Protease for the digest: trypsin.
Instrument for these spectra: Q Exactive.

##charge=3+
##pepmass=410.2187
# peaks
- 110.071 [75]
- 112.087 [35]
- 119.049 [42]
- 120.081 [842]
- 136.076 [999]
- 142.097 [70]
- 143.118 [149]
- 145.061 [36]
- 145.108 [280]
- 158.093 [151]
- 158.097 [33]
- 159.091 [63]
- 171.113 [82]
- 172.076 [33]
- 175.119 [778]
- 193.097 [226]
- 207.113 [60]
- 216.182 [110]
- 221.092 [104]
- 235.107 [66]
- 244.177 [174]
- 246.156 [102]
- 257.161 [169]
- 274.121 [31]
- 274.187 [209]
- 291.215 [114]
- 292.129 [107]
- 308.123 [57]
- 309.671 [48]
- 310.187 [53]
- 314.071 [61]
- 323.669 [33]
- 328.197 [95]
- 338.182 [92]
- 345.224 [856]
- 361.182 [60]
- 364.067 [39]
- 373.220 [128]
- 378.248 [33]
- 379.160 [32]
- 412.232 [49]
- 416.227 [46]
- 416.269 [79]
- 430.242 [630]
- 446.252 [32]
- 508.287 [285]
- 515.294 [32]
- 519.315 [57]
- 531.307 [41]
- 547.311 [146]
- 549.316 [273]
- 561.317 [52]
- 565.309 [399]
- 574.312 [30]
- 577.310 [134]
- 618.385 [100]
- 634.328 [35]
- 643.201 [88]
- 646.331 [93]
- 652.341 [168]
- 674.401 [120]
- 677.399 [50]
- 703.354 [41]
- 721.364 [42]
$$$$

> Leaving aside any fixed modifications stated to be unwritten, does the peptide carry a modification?
Yes, this peptide has an iTRAQ 4-plex tag on the N-terminus.

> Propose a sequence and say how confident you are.
[iTRAQ4plex]-VEGFSGYAVR [99%]

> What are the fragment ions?
112.087 = R-NH3 immonium; 120.081 = F immonium; 136.076 = Y immonium; 143.118 = int AV-CO; 145.061 = int SG; 145.108 = intact tag; 158.093 = y1-NH3; 171.113 = int AV; 175.119 = y1; 193.097 = int GY-CO; 207.113 = int FS-CO; 216.182 = a1; 221.092 = int GY; 235.107 = int FS; 244.177 = b1; 257.161 = y2-NH3; 274.121 = int GFS-H2O; 274.187 = y2; 292.129 = int GFS; 308.123 = int SGY; 328.197 = y3-NH3; 345.224 = y3; 373.220 = b2; 379.160 = int SGYA; 412.232 = b3-H2O; 430.242 = b3; 508.287 = y4; 549.316 = a4; 565.309 = y5; 577.310 = b4; 634.328 = y6-H2O; 646.331 = b5-H2O; 652.341 = y6; 703.354 = b6-H2O; 721.364 = b6